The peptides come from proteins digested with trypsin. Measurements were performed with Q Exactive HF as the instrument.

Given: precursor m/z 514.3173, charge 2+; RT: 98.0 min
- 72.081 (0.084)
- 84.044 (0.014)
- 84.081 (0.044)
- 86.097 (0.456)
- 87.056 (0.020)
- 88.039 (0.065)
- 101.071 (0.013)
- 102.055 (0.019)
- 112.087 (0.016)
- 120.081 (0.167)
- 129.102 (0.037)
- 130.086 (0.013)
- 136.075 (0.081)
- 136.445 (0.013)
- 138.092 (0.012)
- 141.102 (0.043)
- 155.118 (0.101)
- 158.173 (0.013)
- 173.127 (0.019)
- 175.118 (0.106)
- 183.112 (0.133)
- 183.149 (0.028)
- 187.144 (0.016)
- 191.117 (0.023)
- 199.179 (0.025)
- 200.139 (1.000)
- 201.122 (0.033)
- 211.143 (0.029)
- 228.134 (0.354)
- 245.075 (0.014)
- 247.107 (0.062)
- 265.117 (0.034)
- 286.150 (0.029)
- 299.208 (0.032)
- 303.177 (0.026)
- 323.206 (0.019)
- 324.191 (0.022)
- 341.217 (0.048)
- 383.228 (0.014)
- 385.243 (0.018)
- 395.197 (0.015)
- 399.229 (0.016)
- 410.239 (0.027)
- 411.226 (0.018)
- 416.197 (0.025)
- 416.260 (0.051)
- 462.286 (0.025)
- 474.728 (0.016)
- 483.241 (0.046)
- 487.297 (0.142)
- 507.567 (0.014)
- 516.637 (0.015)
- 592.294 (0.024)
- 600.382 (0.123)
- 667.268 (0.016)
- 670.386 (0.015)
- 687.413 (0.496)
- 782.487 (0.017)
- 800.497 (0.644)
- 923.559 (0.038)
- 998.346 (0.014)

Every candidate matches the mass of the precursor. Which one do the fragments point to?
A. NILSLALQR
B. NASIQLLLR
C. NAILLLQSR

Candidate A: NILSLALQR.

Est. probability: 99%
Marked peaks:
imm. Q-NH3	84.044
imm. L/I	86.097
a1	87.056
imm. Q	101.071
imm. R-NH3	112.087
int(LS-CO)	173.127
y1	175.118
int(LS-H2O)	183.112
a2	200.139
int(LS)	201.122
b2	228.134
y2-NH3	286.150
y2	303.177
b3-H2O	323.206
b3-NH3	324.191
b3	341.217
int(LSLA)	385.243
y3-NH3	399.229
b4-H2O	410.239
b4-NH3	411.226
y3	416.260
y4	487.297
y5	600.382
y6-NH3	670.386
y6	687.413
y7-H2O	782.487
y7	800.497